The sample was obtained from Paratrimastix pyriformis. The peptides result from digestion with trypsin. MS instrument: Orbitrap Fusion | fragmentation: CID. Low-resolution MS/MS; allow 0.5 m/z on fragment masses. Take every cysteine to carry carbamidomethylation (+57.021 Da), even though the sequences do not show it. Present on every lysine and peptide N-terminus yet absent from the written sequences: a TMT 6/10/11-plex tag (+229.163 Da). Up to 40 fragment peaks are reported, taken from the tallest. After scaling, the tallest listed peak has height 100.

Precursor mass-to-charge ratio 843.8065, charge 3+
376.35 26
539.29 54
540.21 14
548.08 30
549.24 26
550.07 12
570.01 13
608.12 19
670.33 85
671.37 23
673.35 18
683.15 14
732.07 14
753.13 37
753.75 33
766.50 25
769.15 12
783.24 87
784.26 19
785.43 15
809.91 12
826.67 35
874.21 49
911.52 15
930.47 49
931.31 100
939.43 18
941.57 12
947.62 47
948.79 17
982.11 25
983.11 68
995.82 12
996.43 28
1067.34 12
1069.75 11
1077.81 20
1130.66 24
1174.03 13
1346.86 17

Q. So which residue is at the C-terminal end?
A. Residue: lysine (K).

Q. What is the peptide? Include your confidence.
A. IIGGTIYPGLMWSAGIMYK - very high

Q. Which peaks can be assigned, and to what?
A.
| m/z | ion |
|---|---|
| 376.35 | y1 |
| 539.29 | y2 |
| 540.21 | y2 isotope |
| 608.12 | b10(2+) |
| 670.33 | y3 |
| 673.35 | b11(2+) |
| 766.50 | b12(2+) or b6-H2O |
| 783.24 | y4 |
| 784.26 | y4 isotope |
| 809.91 | b13(2+) |
| 874.21 | b15(2+) |
| 911.52 | y6 |
| 930.47 | b16(2+) or y14(2+) |
| 947.62 | b7 |
| 948.79 | b7 isotope |
| 996.43 | b17(2+) |
| 1077.81 | b18(2+) |

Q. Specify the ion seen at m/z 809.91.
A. mz=809.91; ion=b13(2+); description=the first 13 residues (IIGGTIYPGLMWS), charge 2+